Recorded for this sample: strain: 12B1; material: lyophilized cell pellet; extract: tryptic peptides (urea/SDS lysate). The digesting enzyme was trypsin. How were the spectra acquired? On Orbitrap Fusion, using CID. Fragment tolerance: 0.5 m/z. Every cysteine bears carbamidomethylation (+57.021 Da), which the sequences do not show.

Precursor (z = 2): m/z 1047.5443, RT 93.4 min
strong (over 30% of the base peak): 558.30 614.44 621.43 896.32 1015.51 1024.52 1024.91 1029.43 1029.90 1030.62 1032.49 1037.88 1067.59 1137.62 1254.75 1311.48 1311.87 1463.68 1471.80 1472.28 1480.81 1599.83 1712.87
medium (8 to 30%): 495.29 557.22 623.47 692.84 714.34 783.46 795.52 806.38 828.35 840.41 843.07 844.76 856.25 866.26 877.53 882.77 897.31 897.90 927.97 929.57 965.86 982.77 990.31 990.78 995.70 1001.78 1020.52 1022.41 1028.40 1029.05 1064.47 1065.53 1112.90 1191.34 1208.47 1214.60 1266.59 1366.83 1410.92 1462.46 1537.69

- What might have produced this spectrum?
  NPAVLQCGPSLETLGPAEIK - secure, 99%

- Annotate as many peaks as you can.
  y6 (614.44), y12 (1254.75), y13 (1311.87), y14 (1471.80), y15 (1599.83), y16 (1712.87), y19^2+ (990.78), b5 (495.29), b6 (623.47), b7 (783.46), b8 (840.41), b10 (1024.52), b11 (1137.62), b12 (1266.59), b14 (1480.81), b15 (1537.69)

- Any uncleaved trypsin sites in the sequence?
  Zero.